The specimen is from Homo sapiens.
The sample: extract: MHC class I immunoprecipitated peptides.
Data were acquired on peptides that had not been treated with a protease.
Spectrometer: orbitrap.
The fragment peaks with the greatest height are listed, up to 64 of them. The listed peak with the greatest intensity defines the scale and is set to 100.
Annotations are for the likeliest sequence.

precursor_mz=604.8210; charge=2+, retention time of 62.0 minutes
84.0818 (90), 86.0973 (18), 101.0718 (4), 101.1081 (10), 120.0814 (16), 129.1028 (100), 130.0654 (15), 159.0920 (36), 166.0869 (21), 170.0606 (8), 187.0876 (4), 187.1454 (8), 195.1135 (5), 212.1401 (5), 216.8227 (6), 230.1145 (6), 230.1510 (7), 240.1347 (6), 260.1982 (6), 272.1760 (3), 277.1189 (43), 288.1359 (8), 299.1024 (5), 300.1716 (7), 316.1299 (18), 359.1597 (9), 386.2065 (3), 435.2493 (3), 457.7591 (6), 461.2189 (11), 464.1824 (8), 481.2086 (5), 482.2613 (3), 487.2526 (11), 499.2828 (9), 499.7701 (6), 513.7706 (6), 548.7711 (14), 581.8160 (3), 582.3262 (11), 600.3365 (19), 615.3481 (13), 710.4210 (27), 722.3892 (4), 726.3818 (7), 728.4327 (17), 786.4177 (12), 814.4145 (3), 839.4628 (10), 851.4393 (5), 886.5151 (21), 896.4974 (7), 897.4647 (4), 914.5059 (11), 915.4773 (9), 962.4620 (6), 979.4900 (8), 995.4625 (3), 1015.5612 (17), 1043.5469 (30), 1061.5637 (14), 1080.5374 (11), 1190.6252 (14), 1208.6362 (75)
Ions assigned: 166.0869: y(1) +F, 481.2086: y(3) +WE, 722.3892: y(5) +KI, 851.4393: y(6) +E, 979.4900: y(7) +Q, 1080.5374: y(8) +T, 230.1510: b(2) +KT, 487.2526: b(4) +QE, 615.3481: b(5) +K, 728.4327: b(6) +I, 914.5059: b(7) +W, 457.7591: b(7)(2+), 1043.5469: b(8) +E, 277.1189: y(2)-H2O, 962.4620: y(7)-NH3, 212.1401: b(2)-H2O, 710.4210: b(6)-H2O, 896.4974: b(7)-H2O, 513.7706: b(8)-NH3(2+), 101.1081: a(1), 886.5151: a(7), 1015.5612: a(8), 1208.6362: parent, 359.1597: internal-TQE, 386.2065: internal-QEK, 84.0818: K-NH3 immonium, 86.0973: L/I immonium, 101.0718: Q immonium, 120.0814: F immonium, 159.0920: W immonium
Plausible peptides:
1. KTQEKIWEF	confident, 99%
Formula: C57H85N13O16
Error: +3.1 ppm
Explained intensity: 59%
Cleavages seen: 8 of 8
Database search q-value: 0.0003
From protein: Elongation factor-like GTPase 1 (EFL1, Q7Z2Z2)
Organism: Homo sapiens